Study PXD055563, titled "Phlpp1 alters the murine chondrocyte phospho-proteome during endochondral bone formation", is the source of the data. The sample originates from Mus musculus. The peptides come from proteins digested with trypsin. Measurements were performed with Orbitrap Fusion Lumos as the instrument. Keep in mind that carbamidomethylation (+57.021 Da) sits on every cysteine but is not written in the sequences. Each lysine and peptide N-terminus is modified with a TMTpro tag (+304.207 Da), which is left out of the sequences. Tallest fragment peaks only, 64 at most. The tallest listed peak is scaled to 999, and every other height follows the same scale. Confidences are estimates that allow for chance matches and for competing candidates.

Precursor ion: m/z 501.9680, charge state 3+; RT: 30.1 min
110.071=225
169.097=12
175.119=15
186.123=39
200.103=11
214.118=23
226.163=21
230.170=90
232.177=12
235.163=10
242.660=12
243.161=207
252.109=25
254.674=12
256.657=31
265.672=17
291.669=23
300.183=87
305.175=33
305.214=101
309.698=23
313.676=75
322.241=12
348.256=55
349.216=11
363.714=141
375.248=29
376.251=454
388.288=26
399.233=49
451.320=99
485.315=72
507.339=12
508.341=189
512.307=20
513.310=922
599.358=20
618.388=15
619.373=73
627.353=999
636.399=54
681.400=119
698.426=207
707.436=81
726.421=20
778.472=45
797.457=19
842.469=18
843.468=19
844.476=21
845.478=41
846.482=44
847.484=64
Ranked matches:
1. AHNVAAQGK	very high
Molecular formula: C53[13C]14H112N16[15N]4O18; Calculated monoisotopic mass: 1502.8815 Da; Explained intensity: 79%; Cleavages seen: 8 of 8; Neutral mass: 1502.882 Da; Peptide ends: one end was not made by the enzyme; Order not shown by the fragments: none
Interpreted peaks:
- immonium H, 110.071
- internal NV-CO, 186.123
- internal AQ, 200.103
- internal NV, 214.118
- y1²⁺, 226.163
- internal HN, 252.109
- y2²⁺, 254.674
- b3-H2O²⁺, 305.175
- tag ion, 305.214
- a1, 348.256
- b4²⁺, 363.714
- b1, 376.251
- b5²⁺, 399.233
- y1, 451.320
- a2, 485.315
- y2, 508.341
- b2, 513.310
- a3, 599.358
- y3-H2O, 618.388
- y3-NH3, 619.373
- b3, 627.353
- y3, 636.399
- a4, 698.426
- y4, 707.436
- b4, 726.421
- y5, 778.472
- b5, 797.457